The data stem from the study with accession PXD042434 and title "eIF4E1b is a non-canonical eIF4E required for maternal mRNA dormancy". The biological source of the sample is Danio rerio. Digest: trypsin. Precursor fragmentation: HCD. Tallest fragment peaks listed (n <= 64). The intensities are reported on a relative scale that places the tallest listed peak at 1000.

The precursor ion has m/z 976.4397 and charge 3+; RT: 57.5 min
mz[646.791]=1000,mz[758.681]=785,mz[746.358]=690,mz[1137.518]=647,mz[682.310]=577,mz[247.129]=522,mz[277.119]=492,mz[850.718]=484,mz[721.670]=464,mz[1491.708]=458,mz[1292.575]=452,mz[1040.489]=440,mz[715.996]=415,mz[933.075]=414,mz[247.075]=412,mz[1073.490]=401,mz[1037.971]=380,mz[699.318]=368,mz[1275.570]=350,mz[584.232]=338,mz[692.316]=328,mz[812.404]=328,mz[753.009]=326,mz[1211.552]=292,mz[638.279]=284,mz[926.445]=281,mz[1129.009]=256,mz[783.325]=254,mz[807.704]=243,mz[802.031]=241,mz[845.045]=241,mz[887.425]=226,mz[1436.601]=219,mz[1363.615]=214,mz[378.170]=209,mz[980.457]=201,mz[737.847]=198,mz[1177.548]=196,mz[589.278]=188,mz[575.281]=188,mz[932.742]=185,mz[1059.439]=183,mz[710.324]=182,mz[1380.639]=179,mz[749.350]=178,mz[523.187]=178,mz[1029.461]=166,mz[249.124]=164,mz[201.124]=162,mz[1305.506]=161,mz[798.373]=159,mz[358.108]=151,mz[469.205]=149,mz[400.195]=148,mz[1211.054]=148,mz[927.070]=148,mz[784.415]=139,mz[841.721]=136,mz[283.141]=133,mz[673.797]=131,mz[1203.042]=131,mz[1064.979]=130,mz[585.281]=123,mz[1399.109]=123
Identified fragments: b11++ = 646.791, b13++ = 746.358, b21++ = 1137.518, b12++ = 682.310, y2 = 247.129, internal FE = 277.119, b13 = 1491.708, b11 = 1292.575, b9 = 1040.489, internal MD = 247.075, b20++ = 1073.490, b19++ = 1037.971, b6 = 699.318, b23++ = 1275.570, internal PGQGED = 584.232, b7 = 812.404, b22++ isotope = 1211.552, b11-NH3++ = 638.279, b8 = 926.445, b21-NH3++ = 1129.009, b16++ = 887.425, y13 = 1436.601, b12 = 1363.615, y3 = 378.170, b18++ = 980.457, b13-NH3++ = 737.847, b10 = 1177.548, b10++ = 589.278, internal FEMD = 523.187, b19-NH3++ = 1029.461, internal FE-CO = 249.124, internal PGQGE = 469.205, b3 = 400.195, b22++ = 1211.054, internal PGQ = 283.141, b12-NH3++ = 673.797, b20-NH3++ = 1064.979, b5 = 585.281
Peptide candidates: {"RNEANNINNHDAKPGQGEDAQFEMDI": 0.99}
Modifications: none | Precursor error: +2.5 ppm | Taxon: Danio rerio | Neutral mass: 2926.297 Da | Order not fixed by the main ion series: R1-E3, A4-N5, P14-Q16, G17-E18, D25-I26